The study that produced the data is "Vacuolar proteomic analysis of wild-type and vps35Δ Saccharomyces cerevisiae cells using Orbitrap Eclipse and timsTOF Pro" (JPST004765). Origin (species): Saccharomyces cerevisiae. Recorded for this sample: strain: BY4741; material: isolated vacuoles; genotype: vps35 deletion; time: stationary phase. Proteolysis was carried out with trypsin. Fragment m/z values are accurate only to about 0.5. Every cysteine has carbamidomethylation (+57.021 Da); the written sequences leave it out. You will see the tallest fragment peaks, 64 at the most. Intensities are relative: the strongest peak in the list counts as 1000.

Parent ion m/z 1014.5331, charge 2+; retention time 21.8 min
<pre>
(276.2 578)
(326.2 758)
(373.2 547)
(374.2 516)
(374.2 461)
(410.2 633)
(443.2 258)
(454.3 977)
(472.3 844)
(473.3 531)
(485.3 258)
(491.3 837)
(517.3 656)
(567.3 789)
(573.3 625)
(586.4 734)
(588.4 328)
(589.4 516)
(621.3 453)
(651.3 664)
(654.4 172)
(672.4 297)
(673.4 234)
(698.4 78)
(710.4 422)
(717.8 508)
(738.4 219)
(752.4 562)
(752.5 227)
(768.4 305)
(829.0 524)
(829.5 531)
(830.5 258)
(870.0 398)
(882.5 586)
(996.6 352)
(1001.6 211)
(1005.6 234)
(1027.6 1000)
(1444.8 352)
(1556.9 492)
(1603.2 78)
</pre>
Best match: TEAAVLSNLQGDLQAIQEK
Match probability: 0.90
PTMs: none | Formula: C86H146N24O32 | Theoretical neutral mass: 2027.0535 Da | Share of listed intensity explained: 44% | Bonds covered: 8 of 18 | Protein match: Imitation switch two complex protein 1 (ITC1, P53125) | Residues: 784-802 | Measured neutral mass: 2027.052 Da
Annotation:
* 276.2 = y2+
* 373.2 = b4+
* 454.3 = b5-H2O+
* 472.3 = b5+
* 517.3 = y4+
* 567.3 = b6-H2O+
* 588.4 = y5+
* 654.4 = b7-H2O+
* 672.4 = b7+
* 698.4 = y6-H2O+
* 768.4 = b8-H2O+
* 829.5 = y7+
* 830.5 = y7+ 13C
* 882.5 = b9-NH3+
* 1001.6 = y9+
* 1005.6 = parent-H2O++
* 1027.6 = b10+
* 1556.9 = y14+